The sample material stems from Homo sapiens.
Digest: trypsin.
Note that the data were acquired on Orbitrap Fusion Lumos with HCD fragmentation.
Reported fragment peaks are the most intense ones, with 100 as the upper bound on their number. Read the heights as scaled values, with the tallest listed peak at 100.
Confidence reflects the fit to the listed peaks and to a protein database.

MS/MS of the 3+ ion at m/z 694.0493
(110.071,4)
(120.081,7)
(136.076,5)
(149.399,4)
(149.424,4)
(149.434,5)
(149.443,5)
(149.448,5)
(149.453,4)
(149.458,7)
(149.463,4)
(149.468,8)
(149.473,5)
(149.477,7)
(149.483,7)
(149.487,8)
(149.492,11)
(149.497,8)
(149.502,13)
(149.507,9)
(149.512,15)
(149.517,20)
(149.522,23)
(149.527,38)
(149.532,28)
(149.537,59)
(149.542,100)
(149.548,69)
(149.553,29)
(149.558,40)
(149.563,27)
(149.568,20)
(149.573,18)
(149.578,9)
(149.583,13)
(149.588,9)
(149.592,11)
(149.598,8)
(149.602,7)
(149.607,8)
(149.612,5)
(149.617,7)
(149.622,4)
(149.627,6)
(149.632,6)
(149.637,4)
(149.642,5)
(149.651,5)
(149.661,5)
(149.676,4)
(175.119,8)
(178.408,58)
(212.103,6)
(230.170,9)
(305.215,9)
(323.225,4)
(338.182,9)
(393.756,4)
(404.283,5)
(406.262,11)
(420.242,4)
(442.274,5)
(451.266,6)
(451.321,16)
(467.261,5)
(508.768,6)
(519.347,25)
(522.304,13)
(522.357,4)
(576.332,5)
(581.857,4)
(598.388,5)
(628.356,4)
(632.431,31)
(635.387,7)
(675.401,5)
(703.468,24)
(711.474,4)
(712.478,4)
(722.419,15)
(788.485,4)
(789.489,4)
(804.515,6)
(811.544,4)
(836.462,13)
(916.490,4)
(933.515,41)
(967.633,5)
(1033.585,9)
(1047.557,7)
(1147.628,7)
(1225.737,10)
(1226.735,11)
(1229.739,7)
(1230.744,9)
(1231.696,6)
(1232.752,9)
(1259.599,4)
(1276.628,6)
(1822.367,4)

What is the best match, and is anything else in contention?
(tmtpro)-TLLATGGDNPNSLAIYR - 99%

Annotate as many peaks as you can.
  136.076 imm Y
  175.119 y1
  305.215 whole tag
  338.182 y2
  406.262 b1
  451.266 y3
  467.261 y8(2+)
  519.347 b2
  522.304 y4
  632.431 b3
  635.387 y5
  703.468 b4
  722.419 y6
  804.515 b5
  836.462 y7
  916.490 y8-17
  933.515 y8
  1033.585 b8
  1047.557 y9
  1147.628 b9
  1259.599 y12-17
  1276.628 y12
Apparently also in the isolation window: (tmtpro)-DGVVLFK(tmtpro)/2 at m/z 693.44, with y1 451.321, b3 576.332, y2 598.388, b4 675.401, y3 711.474, b5 788.485